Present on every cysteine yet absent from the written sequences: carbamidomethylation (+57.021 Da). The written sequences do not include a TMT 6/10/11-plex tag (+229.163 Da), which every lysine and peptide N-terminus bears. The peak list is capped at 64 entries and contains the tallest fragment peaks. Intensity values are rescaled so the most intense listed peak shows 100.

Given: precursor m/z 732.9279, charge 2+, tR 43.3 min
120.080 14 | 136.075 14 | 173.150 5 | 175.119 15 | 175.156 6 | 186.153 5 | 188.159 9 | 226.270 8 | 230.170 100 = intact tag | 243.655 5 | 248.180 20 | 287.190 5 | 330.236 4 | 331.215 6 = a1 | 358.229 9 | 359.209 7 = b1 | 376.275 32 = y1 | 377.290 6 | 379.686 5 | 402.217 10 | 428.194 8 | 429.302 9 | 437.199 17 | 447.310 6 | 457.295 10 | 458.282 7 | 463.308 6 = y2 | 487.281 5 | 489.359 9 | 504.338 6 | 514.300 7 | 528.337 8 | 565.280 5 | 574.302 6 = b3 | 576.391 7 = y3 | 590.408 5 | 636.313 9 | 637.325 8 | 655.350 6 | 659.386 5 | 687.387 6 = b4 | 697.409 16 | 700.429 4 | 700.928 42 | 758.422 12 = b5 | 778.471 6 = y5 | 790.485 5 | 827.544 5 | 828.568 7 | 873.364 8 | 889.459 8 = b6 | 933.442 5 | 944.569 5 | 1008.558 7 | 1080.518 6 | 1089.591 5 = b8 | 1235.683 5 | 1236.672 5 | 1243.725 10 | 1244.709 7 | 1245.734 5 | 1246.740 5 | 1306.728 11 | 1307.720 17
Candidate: EQSLAMLSK (prob. 0.98)
PTMs: only the fixed ones
Calculated mass: 1463.8423 Da
Backbone bonds with an ion: 7 of 8
Taxon: Homo sapiens
Looks chimeric with: GAVAM(ox)AETLK, 2+, precursor 732.93. Ions: b2 358.229, b3 457.295, y2 489.359, b4 528.337, y3 590.408, y5 790.485, y7 1008.558

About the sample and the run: Derived from Homo sapiens. Sample details: strain: SaOS-2; material: osteosarcoma cells; tmt mix: MST4 overexpression and empty vector control, three replicates each. Protein cleavage by trypsin. MS/MS on Orbitrap Fusion, fragmentation by HCD.